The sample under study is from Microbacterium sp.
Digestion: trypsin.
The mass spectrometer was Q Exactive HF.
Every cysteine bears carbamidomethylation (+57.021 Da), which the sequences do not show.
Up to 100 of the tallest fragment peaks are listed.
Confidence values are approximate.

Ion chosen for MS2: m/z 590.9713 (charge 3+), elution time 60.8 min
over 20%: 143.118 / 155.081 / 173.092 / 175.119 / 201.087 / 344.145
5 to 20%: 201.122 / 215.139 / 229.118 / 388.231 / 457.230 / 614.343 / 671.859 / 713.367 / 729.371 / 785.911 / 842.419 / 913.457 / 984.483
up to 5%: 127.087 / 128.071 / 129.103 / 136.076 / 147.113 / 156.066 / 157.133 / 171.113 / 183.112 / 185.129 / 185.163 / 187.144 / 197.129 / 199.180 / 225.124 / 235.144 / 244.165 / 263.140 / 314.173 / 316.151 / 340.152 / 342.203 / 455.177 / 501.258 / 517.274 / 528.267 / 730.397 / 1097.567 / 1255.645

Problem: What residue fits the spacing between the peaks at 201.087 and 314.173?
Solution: Gap: 113.086 | Match: leucine or isoleucine (L/I) | Residue mass: 113.084

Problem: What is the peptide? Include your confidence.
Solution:
1. AEIDDLLAAEGRENVR, probability 99%

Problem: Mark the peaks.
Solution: a2 173.09, b2 201.09, y1 175.12, IDD internal 344.15, y9-NH3 984.48, ID internal 229.12, y14++ 785.91, y8-NH3 913.46, y3 388.23, y8-NH3++ 457.23, y13++ 729.37, y7-NH3 842.42, y11++ 614.34, y12++ 671.86, ID-CO internal 201.12, y6-NH3 713.37, y10-NH3 1097.57, LA-CO internal 157.13, LA internal 185.13, y9++ 501.26, y6 730.40, DLL internal 342.20, b3 314.17, y4 517.27

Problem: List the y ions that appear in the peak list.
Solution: y1, y3, y4, y6, y9, y11, y12, y13 and y14.

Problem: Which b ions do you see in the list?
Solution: b2 and b3.